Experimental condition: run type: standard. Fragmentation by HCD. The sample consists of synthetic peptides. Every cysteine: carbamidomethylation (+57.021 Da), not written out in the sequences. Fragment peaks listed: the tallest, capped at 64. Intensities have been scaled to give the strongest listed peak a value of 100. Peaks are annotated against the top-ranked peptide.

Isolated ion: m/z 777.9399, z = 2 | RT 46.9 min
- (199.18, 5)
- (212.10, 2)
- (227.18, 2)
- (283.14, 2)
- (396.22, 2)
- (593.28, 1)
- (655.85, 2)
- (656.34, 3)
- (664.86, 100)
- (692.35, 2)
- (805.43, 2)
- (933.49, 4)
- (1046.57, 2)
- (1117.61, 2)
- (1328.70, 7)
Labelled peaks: 593.28 = y5, 692.35 = y6 +V, 805.43 = y7 +I, 933.49 = y8 +Q, 1046.57 = y9 +I, 1117.61 = y10 +A, 1328.70 = y12 +PN, 664.86 = y12++, 227.18 = b2 +LI, 655.85 = y12-H2O++, 656.34 = y12-NH3++, 199.18 = a2, 212.10 = internal PN, 283.14 = internal PNA, 396.22 = internal IPNA
Proposed peptide: LIPNAIQIVTESEK
Certainty: near certain, 99%
Modifications: none
Elemental formula: C69H119N17O23
Error: -0.8 ppm
Backbone bonds with an ion: 7 of 13